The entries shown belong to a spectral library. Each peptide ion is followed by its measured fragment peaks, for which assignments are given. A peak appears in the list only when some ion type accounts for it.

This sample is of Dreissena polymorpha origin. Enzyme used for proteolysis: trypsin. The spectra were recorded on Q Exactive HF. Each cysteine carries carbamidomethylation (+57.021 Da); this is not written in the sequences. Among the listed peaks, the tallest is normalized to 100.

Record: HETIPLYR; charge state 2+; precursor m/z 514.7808
86.097 22 immonium L/I
110.072 100 immonium H
136.076 15 immonium Y
158.093 3 y1-NH3
175.119 20 y1
211.144 4 int IP
239.113 15 a2
249.099 7 b2-H2O
267.109 16 b2
321.156 4 y2-NH3
531.296 6 y4-NH3
548.319 15 y4
762.451 24 y6
891.491 13 y7
Confidence in the match: 98%